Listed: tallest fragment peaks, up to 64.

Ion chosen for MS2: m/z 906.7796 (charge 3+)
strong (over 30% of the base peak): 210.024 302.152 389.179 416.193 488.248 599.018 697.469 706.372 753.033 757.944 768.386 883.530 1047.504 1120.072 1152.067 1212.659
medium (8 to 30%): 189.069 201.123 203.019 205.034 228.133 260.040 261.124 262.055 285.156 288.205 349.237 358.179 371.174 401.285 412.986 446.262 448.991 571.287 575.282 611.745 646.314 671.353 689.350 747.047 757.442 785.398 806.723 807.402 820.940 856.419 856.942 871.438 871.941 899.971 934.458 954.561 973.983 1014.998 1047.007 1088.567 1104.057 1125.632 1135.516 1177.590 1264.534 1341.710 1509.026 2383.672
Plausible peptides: {"MGINPIM[+15.9949]M[+15.9949]SAGELESGNAGEPAKLIR": "99%"}
Chemical formula: C113H192N32O39S3
Share of listed intensity explained: 38%
Cleavages seen: 15 of 25
From protein: Ribulose bisphosphate carboxylase/oxygenase activase, chloroplastic (RCA, P10896)
Protein's organism: Arabidopsis thaliana
Measured neutral mass: 2717.317 Da
Matched peaks: 189.069 [b2]; 285.156 [int. GIN]; 288.205 [y2]; 302.152 [b3]; 349.237 [y6^2]; 358.179 [int. PIM[+15.9949]]; 401.285 [y3]; 416.193 [b4]; 671.353 [y13^2]; 697.469 [y6]; 820.940 [y16^2]; 883.530 [y8]; 899.971 [y18^2]; 954.561 [y9]; 1014.998 [y20-64^2]; 1047.007 [y20^2]; 1047.504 [y20^2 iso1]; 1120.072 [y22-64^2]; 1125.632 [y11]; 1152.067 [y22^2]; 1212.659 [y12]; 1264.534 [b12]; 1341.710 [y13]

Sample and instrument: Source species: Arabidopsis thaliana. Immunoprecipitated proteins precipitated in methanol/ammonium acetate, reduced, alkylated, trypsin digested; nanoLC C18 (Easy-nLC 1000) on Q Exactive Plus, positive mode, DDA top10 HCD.